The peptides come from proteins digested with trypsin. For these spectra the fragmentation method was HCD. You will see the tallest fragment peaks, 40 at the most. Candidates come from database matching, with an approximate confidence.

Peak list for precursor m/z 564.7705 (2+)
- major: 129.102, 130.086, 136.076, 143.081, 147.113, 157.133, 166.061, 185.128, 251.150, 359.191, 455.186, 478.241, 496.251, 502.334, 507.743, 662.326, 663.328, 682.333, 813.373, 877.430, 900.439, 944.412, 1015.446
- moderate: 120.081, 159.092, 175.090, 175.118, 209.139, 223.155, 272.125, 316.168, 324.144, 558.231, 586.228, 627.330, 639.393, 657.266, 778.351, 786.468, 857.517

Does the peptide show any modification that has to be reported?
No, none.

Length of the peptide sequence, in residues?
The peptide has 9 residues.

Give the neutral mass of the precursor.
By the relation M = (m/z − 1.00728) × 2, M is 1127.526 Da.

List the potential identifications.
* LAMMWHPDK 99%

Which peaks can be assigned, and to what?
y(1)-H2O (129.102), y(1)-NH3 (130.086), y(1) (147.113), a(2) (157.133), imm W (159.092), b(2) (185.128), b(3) (316.168), internal-WH (324.144), y(3) (359.191), internal-MWH (455.186), y(4)-H2O (478.241), y(4) (496.251), internal-MMWH (586.228), y(5) (682.333), y(6) (813.373), y(7) (944.412), y(8) (1015.446)